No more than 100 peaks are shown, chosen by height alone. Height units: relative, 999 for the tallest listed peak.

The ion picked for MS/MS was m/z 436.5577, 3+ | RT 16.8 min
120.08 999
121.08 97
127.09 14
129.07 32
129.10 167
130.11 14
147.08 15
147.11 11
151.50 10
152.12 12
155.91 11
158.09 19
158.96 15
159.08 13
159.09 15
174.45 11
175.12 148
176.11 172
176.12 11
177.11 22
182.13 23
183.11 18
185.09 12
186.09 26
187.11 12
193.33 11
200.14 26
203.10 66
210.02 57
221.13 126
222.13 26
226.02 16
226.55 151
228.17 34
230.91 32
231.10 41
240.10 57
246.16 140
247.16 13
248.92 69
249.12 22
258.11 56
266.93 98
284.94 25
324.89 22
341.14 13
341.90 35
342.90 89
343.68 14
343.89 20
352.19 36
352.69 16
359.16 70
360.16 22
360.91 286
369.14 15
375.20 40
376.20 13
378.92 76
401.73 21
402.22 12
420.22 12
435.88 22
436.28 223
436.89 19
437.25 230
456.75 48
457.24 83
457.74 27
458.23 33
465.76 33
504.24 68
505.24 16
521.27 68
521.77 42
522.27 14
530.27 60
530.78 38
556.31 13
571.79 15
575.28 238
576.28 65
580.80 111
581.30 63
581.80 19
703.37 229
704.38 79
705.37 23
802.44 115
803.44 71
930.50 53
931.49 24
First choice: FTEQVKAEEAR 0.99
Modifications: none; Error: -0.4 ppm; Explained intensity: 63%; Backbone bonds with an ion: 10 of 10; Order not shown by the fragments: none
Matched peaks:
immonium F: 120.08
immonium F iso1: 121.08
y1-NH3: 158.09
y1: 175.12
y1 iso1: 176.12
internal KA: 200.14
internal TE-CO: 203.10
a2: 221.13
a2 iso1: 222.13
internal VK: 228.17
internal TE: 231.10
internal EQ-H2O: 240.10
y2: 246.16
y2 iso1: 247.16
b2: 249.12
internal EQ: 258.11
y6-NH3²⁺: 343.68
y6²⁺: 352.19
y6²⁺ iso1: 352.69
internal TEQ: 359.16
internal TEQ iso1: 360.16
y3: 375.20
y3 iso1: 376.20
y7²⁺: 401.73
y7²⁺ iso1: 402.22
y8-H2O²⁺: 456.75
y8-NH3²⁺: 457.24
y8-NH3²⁺ iso1: 457.74
b8-H2O²⁺: 458.23
y8²⁺: 465.76
y4: 504.24
y4 iso1: 505.24
y9-H2O²⁺: 521.27
y9-H2O²⁺ iso1: 521.77
y9-H2O²⁺ iso2: 522.27
y9²⁺: 530.27
y9²⁺ iso1: 530.78
y10-H2O²⁺: 571.79
y5: 575.28
y5 iso1: 576.28
y10²⁺: 580.80
y10²⁺ iso1: 581.30
y10²⁺ iso2: 581.80
y6: 703.37
y6 iso1: 704.38
y7: 802.44
y7 iso1: 803.44
y8: 930.50

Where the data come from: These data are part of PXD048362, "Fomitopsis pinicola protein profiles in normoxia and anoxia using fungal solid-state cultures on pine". Organism: Fomitopsis pinicola. enzyme=trypsin. Analysis was carried out on Orbitrap Exploris 480.